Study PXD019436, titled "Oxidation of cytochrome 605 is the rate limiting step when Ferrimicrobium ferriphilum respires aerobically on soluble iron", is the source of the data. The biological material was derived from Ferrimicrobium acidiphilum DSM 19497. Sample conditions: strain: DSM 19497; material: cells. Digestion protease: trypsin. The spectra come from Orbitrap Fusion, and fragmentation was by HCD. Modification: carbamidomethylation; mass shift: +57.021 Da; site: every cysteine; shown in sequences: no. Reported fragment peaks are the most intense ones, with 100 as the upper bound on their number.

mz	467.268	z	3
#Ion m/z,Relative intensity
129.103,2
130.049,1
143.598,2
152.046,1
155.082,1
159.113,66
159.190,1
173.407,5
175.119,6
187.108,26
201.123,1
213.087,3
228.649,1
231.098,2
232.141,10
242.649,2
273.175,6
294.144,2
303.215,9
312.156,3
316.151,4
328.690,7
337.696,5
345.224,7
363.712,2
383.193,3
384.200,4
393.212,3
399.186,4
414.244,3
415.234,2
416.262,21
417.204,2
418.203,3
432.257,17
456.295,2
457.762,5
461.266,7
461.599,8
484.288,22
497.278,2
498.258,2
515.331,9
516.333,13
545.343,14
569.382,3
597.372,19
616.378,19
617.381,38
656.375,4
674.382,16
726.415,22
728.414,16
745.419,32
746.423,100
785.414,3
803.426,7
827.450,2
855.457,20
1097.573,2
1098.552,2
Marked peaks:
143.598,y2-NH3²⁺
175.119,y1
242.649,b4²⁺
273.175,y4²⁺
303.215,y2
328.690,y5-H2O²⁺
337.696,y5²⁺
363.712,b6²⁺
393.212,y6-H2O²⁺
414.244,y3-H2O
415.234,y3-NH3
432.257,y3
456.295,a4
461.266,precursor-H2O³⁺
461.599,precursor-H2O³⁺ 13C
484.288,b4
545.343,y4
569.382,a5
597.372,b5
656.375,y5-H2O
674.382,y5
726.415,b6
785.414,y6-H2O
803.426,y6
855.457,b7
Ranking:
#1 VRVQ(deam)LEEIEKR (confidence 95%)
Elemental formula: C60H106N18O20; Calculated mass: 1398.7831 Da; Share of listed intensity explained: 34%; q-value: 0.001; Source protein: Uncharacterized protein (FEAC_09580, A0A0D8FVX7); Residues: 40-50; Protein's organism: Ferrimicrobium acidiphilum; Observed mass: 1398.782 Da; Order taken from the database: V1-Q4